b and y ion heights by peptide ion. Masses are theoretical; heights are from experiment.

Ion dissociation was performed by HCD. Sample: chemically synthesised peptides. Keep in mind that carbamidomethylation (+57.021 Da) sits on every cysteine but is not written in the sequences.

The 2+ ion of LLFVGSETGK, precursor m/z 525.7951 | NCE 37
147.1128 ... 0.159 y(1), 204.1343 ... 0.182 y(2), 227.1754 ... 0.697 b(2), 305.1819 ... 0.454 y(3), 374.2438 ... 0.092 b(3),
434.2245 ... 0.116 y(4), 521.2566 ... 0.126 y(5), 578.2780 ... 1.000 y(6), 677.3464 ... 0.504 y(7), 824.4149 ... 0.718 y(8),
937.4989 ... 0.079 y(9)

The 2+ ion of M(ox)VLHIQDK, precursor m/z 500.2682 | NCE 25
147.1128 ... 0.250 y(1), 247.1111 ... 0.558 b(2), 262.1397 ... 0.277 y(2), 320.6743 ... 0.050 y(5)++, 360.1952 ... 0.394 b(3),
369.7020 ... 0.011 b(6)++, 377.2163 ... 0.216 y(6)++, 390.1983 ... 0.212 y(3), 426.7505 ... 0.036 y(7)++, 427.2155 ... 0.029 b(7)++,
497.2541 ... 0.252 b(4), 503.2824 ... 0.393 y(4), 610.3381 ... 0.150 b(5), 640.3413 ... 0.756 y(5), 738.3967 ... 0.172 b(6),
753.4254 ... 1.000 y(6), 852.4938 ... 0.098 y(7), 853.4236 ... 0.239 b(7)

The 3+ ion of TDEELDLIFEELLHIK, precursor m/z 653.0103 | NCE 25
147.1128 ... 0.469 y(1), 217.0819 ... 1.000 b(2), 260.1969 ... 0.222 y(2), 346.1245 ... 0.367 b(3), 510.3398 ... 0.276 y(4),
571.3344 ... 0.288 y(9)++, 685.3900 ... 0.726 y(11)++, 741.9319 ... 0.816 y(12)++, 752.4665 ... 0.242 y(6), 806.4532 ... 0.390 y(13)++,
870.9745 ... 0.876 y(14)++, 881.5091 ... 0.235 y(7), 928.4880 ... 0.450 y(15)++, 1028.5775 ... 0.511 y(8)

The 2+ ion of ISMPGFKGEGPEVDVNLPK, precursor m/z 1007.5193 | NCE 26
147.1128 ... 0.011 y(1), 244.1656 ... 0.462 y(2), 357.2496 ... 0.071 y(3), 471.2926 ... 0.049 y(4), 570.3610 ... 0.145 y(5),
633.3065 ... 0.023 b(6), 685.3879 ... 0.062 y(6), 691.3698 ... 0.023 y(13)++, 722.8425 ... 0.022 b(14)++, 761.4014 ... 0.083 b(7),
772.3767 ... 0.020 b(15)++, 784.4564 ... 0.026 y(7), 829.3981 ... 0.072 b(16)++, 841.9410 ... 1.000 y(16)++, 885.9402 ... 0.094 b(17)++,
907.4613 ... 0.286 y(17)++, 947.4655 ... 0.119 b(9), 950.9773 ... 0.071 y(18)++, 1004.4870 ... 0.023 b(10), 1010.5517 ... 0.051 y(9),
1067.5731 ... 0.150 y(10), 1196.6157 ... 0.024 y(11), 1253.6372 ... 0.213 y(12), 1381.7322 ... 0.049 y(13), 1444.6777 ... 0.056 b(14),
1543.7461 ... 0.016 b(15), 1770.8730 ... 0.070 b(17)

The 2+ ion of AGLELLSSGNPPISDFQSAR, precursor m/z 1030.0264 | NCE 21
175.1190 ... 0.048 y(1), 242.1499 ... 0.010 b(3), 246.1561 ... 0.031 y(2), 333.1881 ... 0.074 y(3), 371.1925 ... 0.038 b(4),
461.2467 ... 0.034 y(4), 484.2766 ... 0.116 b(5), 559.2855 ... 0.022 y(10)++, 597.3607 ... 0.202 b(6), 608.3151 ... 0.046 y(5),
684.3926 ... 0.076 b(7), 688.3337 ... 0.003 y(13)++, 723.3420 ... 0.046 y(6), 731.8497 ... 0.003 y(14)++, 771.4247 ... 0.060 b(8),
788.3917 ... 0.016 y(15)++, 810.3741 ... 0.151 y(7), 828.4462 ... 0.054 b(9), 844.9338 ... 0.033 y(16)++, 909.4550 ... 0.014 y(17)++,
923.4581 ... 0.007 y(8), 942.4891 ... 0.474 b(10), 965.9971 ... 0.009 y(18)++, 994.5078 ... 0.005 y(19)++, 1020.5109 ... 0.091 y(9),
1039.5419 ... 0.036 b(11), 1117.5636 ... 1.000 y(10), 1136.5946 ... 0.003 b(12), 1231.6066 ... 0.095 y(11), 1249.6787 ... 0.049 b(13),
1288.6281 ... 0.140 y(12), 1336.7107 ... 0.011 b(14), 1375.6600 ... 0.110 y(13), 1451.7377 ... 0.010 b(15), 1462.6921 ... 0.192 y(14),
1575.7761 ... 0.047 y(15), 1598.8060 ... 0.007 b(16), 1726.8646 ... 0.016 b(17), 1813.8967 ... 0.007 b(18), 1884.9338 ... 0.010 b(19)

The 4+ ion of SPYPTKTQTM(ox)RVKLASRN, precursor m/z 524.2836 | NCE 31
133.0608 ... 0.011 y(1), 185.0921 ... 0.141 b(2), 280.6612 ... 0.008 y(5)++, 348.1554 ... 0.062 b(3), 376.1939 ... 0.009 y(3),
388.2029 ... 0.002 b(7)++, 440.5786 ... 0.003 y(11)+++, 445.2082 ... 0.004 b(4), 447.2310 ... 0.022 y(4), 472.2934 ... 0.003 y(8)++,
474.2611 ... 0.037 y(12)+++, 512.2731 ... 0.007 b(13)+++, 516.9595 ... 0.022 y(13)+++, 545.8111 ... 0.006 y(9)++, 549.9678 ... 0.006 b(14)+++,
550.6420 ... 0.065 y(14)+++, 560.3151 ... 0.016 y(5), 582.9930 ... 1.000 y(15)+++, 596.3350 ... 0.028 y(10)++, 637.3474 ... 0.377 y(16)+++,
660.3643 ... 0.017 y(11)++, 669.6983 ... 0.029 y(17)+++, 688.4100 ... 0.005 y(6), 710.8881 ... 0.037 y(12)++, 767.9059 ... 0.006 b(13)++,
774.9355 ... 0.021 y(13)++, 825.4594 ... 0.023 y(14)++, 873.9858 ... 0.011 y(15)++

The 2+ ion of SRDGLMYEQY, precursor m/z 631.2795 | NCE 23
182.0812 ... 0.392 y(1), 244.1404 ... 0.035 b(2), 310.1397 ... 0.387 y(2), 412.1920 ... 0.131 b(7)++, 439.1823 ... 0.108 y(3),
476.7133 ... 0.385 b(8)++, 529.2729 ... 0.256 b(5), 540.7426 ... 0.428 b(9)++, 602.2457 ... 0.126 y(4), 660.3134 ... 0.757 b(6),
733.2861 ... 0.062 y(5), 823.3767 ... 0.829 b(7), 952.4193 ... 1.000 b(8), 1018.4186 ... 0.027 y(8), 1080.4779 ... 0.621 b(9)

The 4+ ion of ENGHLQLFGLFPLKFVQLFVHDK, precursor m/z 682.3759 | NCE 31
147.1128 ... 0.040 y(1), 262.1397 ... 0.060 y(2), 276.1323 ... 0.017 b(5)++, 323.1714 ... 0.036 y(5)++, 340.1616 ... 0.020 b(6)++,
396.7036 ... 0.034 b(7)++, 399.1987 ... 0.129 y(3), 470.2378 ... 0.023 b(8)++, 490.9538 ... 0.221 y(12)+++, 498.2671 ... 0.096 y(4),
498.7485 ... 0.076 b(9)++, 539.9766 ... 0.095 y(13)+++, 551.2573 ... 0.057 b(5), 555.2905 ... 0.038 b(10)++, 630.8586 ... 0.126 y(10)++,
645.3355 ... 0.168 y(5), 679.3158 ... 0.073 b(6), 687.4006 ... 0.085 y(11)++, 735.9270 ... 1.000 y(12)++, 758.4196 ... 0.105 y(6),
792.3999 ... 0.144 b(7), 809.4612 ... 0.490 y(13)++, 809.4631 ... 0.490 y(20)+++, 828.4703 ... 0.064 y(21)+++, 866.0032 ... 0.042 y(14)++,
871.4749 ... 0.065 b(15)++, 886.4781 ... 0.098 y(7), 894.5140 ... 0.382 y(15)++, 939.4683 ... 0.039 b(8), 968.0482 ... 0.112 y(16)++,
985.5466 ... 0.090 y(8), 996.4897 ... 0.155 b(9), 1109.5739 ... 0.111 b(10), 1132.6150 ... 0.109 y(9), 1260.7100 ... 0.031 y(10)

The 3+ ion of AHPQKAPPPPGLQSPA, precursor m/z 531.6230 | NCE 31
187.1077 ... 1.000 y(2), 209.1033 ... 0.577 b(2), 274.1397 ... 0.172 y(3), 306.1561 ... 0.005 b(3), 317.1770 ... 0.005 b(6)++,
365.7034 ... 0.023 b(7)++, 414.2298 ... 0.039 b(8)++, 434.2146 ... 0.013 b(4), 462.7561 ... 0.059 b(9)++, 511.2825 ... 0.019 b(10)++,
539.7933 ... 0.118 b(11)++, 562.3096 ... 0.033 b(5), 596.3353 ... 0.159 b(12)++, 633.3467 ... 0.059 b(6), 660.3646 ... 0.180 b(13)++,
669.3566 ... 0.013 y(7), 692.8828 ... 0.010 y(14)++, 703.8806 ... 0.177 b(14)++, 730.3995 ... 0.025 b(7), 766.4094 ... 0.012 y(8),
827.4523 ... 0.023 b(8), 863.4622 ... 0.006 y(9), 924.5050 ... 0.018 b(9), 1078.5792 ... 0.010 b(11), 1191.6633 ... 0.033 b(12)

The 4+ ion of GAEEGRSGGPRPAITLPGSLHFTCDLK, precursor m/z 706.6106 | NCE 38
129.0659 ... 0.165 b(2), 147.1128 ... 0.992 y(1), 258.1085 ... 0.038 b(3), 260.1969 ... 1.000 y(2), 375.2238 ... 0.098 y(3),
460.7184 ... 0.260 y(7)++, 527.7549 ... 0.253 b(11)++, 535.2545 ... 0.153 y(4), 600.2736 ... 0.067 b(6), 611.7998 ... 0.178 b(13)++,
636.3021 ... 0.404 y(5), 637.8135 ... 0.115 y(11)++, 668.3419 ... 0.251 b(14)++, 681.0240 ... 0.212 b(21)+++, 718.8657 ... 0.652 b(15)++,
763.7293 ... 0.090 b(23)+++, 775.4077 ... 0.742 b(16)++, 783.3705 ... 0.569 y(6), 852.4448 ... 0.204 b(18)++, 855.4152 ... 0.292 b(25)+++,
895.9608 ... 0.645 b(19)++, 920.4294 ... 0.285 y(7), 952.5029 ... 0.717 b(20)++, 1021.0323 ... 0.172 b(21)++, 1177.5670 ... 0.075 y(10),
1274.6198 ... 0.111 y(11)

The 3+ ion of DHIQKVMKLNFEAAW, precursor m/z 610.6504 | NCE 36
205.0972 ... 0.753 y(1), 253.0931 ... 1.000 b(2), 276.1343 ... 0.228 y(2), 361.2032 ... 0.020 b(6)++, 366.1772 ... 0.354 b(3),
426.7234 ... 0.007 b(7)++, 490.7709 ... 0.022 b(8)++, 494.2358 ... 0.124 b(4), 547.3130 ... 0.026 b(9)++, 604.3344 ... 0.040 b(10)++,
622.3307 ... 0.059 b(5), 668.8577 ... 0.013 y(11)++, 677.8687 ... 0.020 b(11)++, 721.3992 ... 0.063 b(6), 732.8870 ... 0.005 y(12)++,
742.3900 ... 0.018 b(12)++, 777.9085 ... 0.014 b(13)++, 852.4396 ... 0.053 b(7), 980.5346 ... 0.018 b(8), 1093.6187 ... 0.008 b(9),
1207.6616 ... 0.008 b(10)

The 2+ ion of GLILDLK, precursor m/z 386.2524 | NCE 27
147.1128 ... 0.149 y(1), 171.1128 ... 0.304 b(2), 244.6576 ... 0.001 y(4)++, 260.1969 ... 0.650 y(2), 284.1969 ... 0.066 b(3),
301.1996 ... 0.097 y(5)++, 357.7416 ... 0.006 y(6)++, 375.2238 ... 0.301 y(3), 397.2809 ... 0.003 b(4), 488.3079 ... 0.673 y(4),
512.3079 ... 0.002 b(5), 601.3920 ... 1.000 y(5), 714.4760 ... 0.002 y(6)

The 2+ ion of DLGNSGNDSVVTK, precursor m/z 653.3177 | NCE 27
147.1128 ... 0.150 y(1), 229.1183 ... 0.720 b(2), 248.1605 ... 0.500 y(2), 286.1397 ... 0.230 b(3), 347.2289 ... 0.363 y(3),
400.1827 ... 0.176 b(4), 446.2973 ... 0.061 y(4), 453.7300 ... 0.056 y(9)++, 487.2147 ... 0.197 b(5), 510.7515 ... 0.076 y(10)++,
533.3293 ... 0.157 y(5), 539.2622 ... 0.201 y(11)++, 544.2361 ... 0.022 b(6), 595.8042 ... 0.063 y(12)++, 648.3563 ... 0.175 y(6),
658.2791 ... 0.014 b(7), 762.3992 ... 0.174 y(7), 773.3060 ... 0.019 b(8), 819.4207 ... 0.799 y(8), 860.3381 ... 0.016 b(9),
906.4527 ... 0.850 y(9), 959.4065 ... 0.025 b(10), 1020.4956 ... 0.281 y(10), 1058.4749 ... 0.036 b(11), 1077.5171 ... 1.000 y(11),
1159.5226 ... 0.008 b(12)

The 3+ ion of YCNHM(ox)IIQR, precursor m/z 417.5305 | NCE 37
175.1190 ... 0.998 y(1), 288.1052 ... 0.054 b(4)++, 303.1775 ... 0.535 y(2), 324.1013 ... 0.111 b(2), 361.6229 ... 0.018 b(5)++,
407.2236 ... 0.125 y(6)++, 416.2616 ... 0.835 y(3), 529.3456 ... 1.000 y(4), 544.2604 ... 0.021 y(8)++, 575.2031 ... 0.092 b(4),
676.3810 ... 0.168 y(5), 722.2385 ... 0.030 b(5), 813.4399 ... 0.029 y(6)